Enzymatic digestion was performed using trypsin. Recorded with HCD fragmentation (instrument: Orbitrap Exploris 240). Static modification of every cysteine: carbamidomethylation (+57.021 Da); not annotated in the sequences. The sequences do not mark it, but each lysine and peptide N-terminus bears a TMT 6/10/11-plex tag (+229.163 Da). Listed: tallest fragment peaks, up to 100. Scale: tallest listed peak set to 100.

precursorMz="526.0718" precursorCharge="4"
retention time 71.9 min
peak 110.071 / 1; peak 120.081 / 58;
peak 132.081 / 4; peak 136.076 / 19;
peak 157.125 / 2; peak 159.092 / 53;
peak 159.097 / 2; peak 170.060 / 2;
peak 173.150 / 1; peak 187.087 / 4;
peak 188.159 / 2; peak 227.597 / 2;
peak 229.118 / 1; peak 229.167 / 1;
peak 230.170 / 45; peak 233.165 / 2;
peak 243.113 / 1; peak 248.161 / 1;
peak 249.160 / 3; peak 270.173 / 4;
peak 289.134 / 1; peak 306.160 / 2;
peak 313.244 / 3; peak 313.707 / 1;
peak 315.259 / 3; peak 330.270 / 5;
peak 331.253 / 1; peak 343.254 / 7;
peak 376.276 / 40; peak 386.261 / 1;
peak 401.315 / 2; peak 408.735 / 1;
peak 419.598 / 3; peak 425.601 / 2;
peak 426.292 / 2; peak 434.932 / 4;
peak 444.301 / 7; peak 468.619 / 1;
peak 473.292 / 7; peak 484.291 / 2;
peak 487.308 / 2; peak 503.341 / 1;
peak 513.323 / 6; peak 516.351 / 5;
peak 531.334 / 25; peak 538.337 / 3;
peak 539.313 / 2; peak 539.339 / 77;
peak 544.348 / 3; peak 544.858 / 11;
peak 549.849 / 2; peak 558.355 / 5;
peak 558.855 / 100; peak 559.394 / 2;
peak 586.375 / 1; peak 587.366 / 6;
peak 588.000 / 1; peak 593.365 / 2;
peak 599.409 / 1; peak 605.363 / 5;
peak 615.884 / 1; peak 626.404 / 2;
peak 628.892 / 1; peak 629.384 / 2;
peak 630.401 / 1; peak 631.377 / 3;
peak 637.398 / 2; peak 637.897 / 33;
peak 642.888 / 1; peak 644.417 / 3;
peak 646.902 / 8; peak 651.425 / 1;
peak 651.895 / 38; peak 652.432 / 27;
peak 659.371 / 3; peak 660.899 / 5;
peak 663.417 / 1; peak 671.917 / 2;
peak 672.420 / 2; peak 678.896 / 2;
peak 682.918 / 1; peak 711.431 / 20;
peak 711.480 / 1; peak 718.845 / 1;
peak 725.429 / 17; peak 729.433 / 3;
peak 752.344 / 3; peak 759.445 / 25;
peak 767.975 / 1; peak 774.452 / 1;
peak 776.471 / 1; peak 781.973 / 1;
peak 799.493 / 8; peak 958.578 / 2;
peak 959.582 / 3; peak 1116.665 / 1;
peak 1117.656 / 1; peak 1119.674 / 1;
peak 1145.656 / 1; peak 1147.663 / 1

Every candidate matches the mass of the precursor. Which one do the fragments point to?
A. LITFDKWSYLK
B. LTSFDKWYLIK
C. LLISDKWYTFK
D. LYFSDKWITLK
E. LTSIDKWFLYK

E, namely LTSIDKWFLYK.

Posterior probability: 0.99
Fragment annotation: y1 +K 376.28; y2 +Y 539.34; y2++ 270.17; y4 +FL 799.49; y6++ +KW 671.92; y7++ +D 729.43; b1 +L 343.25; b2 +T 444.30; b3 +S 531.33; b4 +I 644.42; b5 +D 759.45; b6++ +K 558.86; b7++ +W 651.90; b8++ +F 725.43; b9++ +L 781.97; b2-H2O 426.29; b3-H2O 513.32; b4-H2O 626.40; b6-H2O++ 549.85; b7-H2O++ 642.89; a1 315.26; a3 503.34; int. ID 229.12; int. DK 473.29; int. KW-CO 516.35; int. KW 544.35; int. IDK 586.38; int. DKW 659.37; imm(F) 120.08; imm(Y) 136.08; imm(W) 159.09; intact tag 230.17; y6++ iso1 672.42